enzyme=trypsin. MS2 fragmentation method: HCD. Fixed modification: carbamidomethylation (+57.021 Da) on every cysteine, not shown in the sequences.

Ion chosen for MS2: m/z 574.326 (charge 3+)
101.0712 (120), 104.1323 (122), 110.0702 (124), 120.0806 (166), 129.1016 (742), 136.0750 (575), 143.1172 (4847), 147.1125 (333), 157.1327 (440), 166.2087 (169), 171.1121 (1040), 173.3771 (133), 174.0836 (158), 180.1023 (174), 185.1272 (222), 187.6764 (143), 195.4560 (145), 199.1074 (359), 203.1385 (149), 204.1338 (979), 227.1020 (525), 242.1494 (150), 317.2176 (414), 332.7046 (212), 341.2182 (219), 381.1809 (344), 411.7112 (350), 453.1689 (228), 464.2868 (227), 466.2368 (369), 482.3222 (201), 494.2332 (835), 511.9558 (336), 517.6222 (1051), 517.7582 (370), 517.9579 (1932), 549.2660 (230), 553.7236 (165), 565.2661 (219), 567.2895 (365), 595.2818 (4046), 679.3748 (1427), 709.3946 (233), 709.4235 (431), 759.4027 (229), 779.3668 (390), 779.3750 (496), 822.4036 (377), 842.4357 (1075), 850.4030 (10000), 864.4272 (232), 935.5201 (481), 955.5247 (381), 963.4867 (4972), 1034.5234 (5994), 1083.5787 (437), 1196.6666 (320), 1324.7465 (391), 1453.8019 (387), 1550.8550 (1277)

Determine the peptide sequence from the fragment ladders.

The neutral mass is 1719.956 Da for the 3+ precursor at m/z 574.326.

y-ion series, C-terminus onward, starting at 19.018 (water plus a proton):
y1 147.1125: +128.0947 = K
y2 204.1338: +57.0213 = G
y3 317.2176: +113.0838 = L/I
y4 464.2868: +147.0692 = F
y6 679.3748: +215.0880 = a gap consistent with N + T, or Q + S
y7 842.4357: +163.0609 = Y
y8 955.5247: +113.0890 = L/I
y9 1083.5787: +128.0540 = Q
y10 1196.6666: +113.0879 = L/I
y11 1324.7465: +128.0799 = K
y12 1453.8019: +129.0554 = E
y13 1550.8550: +97.0531 = P
Difference between MH+ and the last y ion: 170.11 = a gap consistent with A + V, or G + L/I

What the steps support is (170.11 Da)PEKLQLY(215.0880 Da)FLGK; they leave the rest open. Any L could be I.

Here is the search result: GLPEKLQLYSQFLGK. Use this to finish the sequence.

170.11 = GL (calculated 170.106)
215.0880 = SQ (calculated 215.091)
Whole peptide: calculated 1719.956 Da, measured 1719.956.

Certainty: 0.99
Matched peaks:
ion	m/z
a2	143.1172
y13^3 isotope	517.9579
y6	679.3748
y13	1550.8550
y7	842.4357
y13^3	517.6222
b2	171.1121
y2	204.1338
y1-H2O	129.1016
immonium Y	136.0750
y9	1083.5787
int PEKLQL	709.4235
y3	317.2176
y11	1324.7465
y12	1453.8019
y8	955.5247
y1	147.1125
y10	1196.6666
y4	464.2868
immonium F	120.0806
immonium Q	101.0712